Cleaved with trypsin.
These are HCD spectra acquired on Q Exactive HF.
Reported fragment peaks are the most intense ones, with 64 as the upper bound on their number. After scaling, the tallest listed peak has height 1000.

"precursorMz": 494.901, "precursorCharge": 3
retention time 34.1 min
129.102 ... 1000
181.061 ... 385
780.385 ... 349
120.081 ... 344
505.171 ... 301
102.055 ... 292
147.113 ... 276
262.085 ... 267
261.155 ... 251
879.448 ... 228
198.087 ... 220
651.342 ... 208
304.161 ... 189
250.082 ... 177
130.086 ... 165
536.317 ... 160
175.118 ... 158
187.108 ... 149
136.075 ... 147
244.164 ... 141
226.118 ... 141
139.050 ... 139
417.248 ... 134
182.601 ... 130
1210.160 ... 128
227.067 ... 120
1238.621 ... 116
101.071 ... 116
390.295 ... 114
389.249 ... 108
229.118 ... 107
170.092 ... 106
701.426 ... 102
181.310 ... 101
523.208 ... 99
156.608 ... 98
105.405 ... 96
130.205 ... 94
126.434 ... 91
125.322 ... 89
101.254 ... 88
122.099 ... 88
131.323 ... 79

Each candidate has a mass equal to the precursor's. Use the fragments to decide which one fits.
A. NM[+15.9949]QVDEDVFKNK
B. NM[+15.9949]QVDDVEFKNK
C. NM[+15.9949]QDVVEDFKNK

(C)
Matched b and y ions per candidate: 6 for A, 6 for B and 9 for C.

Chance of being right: 0.99
Labelled peaks:
Q immonium	101.071
E immonium	102.055
F immonium	120.081
y1-H2O	129.102
y1-NH3	130.086
y1	147.113
b2-CH4SO	198.087
y2	261.155
b2	262.085
y3	389.249
b4	505.171
y4	536.317
y5	651.342
y6	780.385
y7	879.448